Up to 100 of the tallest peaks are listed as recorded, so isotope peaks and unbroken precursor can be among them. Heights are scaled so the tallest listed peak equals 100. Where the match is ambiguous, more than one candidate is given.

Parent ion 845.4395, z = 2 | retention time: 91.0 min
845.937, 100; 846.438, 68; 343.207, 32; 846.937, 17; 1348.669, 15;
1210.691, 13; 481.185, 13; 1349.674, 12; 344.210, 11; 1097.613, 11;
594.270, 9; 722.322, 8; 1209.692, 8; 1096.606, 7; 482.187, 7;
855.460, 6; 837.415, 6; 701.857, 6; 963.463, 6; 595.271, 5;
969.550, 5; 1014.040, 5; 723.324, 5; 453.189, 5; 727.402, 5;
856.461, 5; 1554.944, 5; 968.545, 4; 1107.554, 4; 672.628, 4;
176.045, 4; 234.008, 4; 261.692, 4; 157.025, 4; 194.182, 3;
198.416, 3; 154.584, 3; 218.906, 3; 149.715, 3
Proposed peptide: C[Pyro-carbamidomethyl]SIHLQLQGLVDPAR - unlikely
Assignments:
343.21 → y3
481.19 → b4
344.21 → y3 isotope
594.27 → b5
722.32 → b6
1209.69 → y11
1096.61 → y10
482.19 → b4 isotope
855.46 → y8
963.46 → b8
595.27 → b5 isotope
723.32 → b6 isotope
453.19 → a4
727.40 → y7
856.46 → y8 isotope
968.55 → y9

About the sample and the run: The sample comes from Homo sapiens. Proteins were subjected to digestion with trypsin. The spectra come from Orbitrap Fusion Lumos, and fragmentation was by HCD.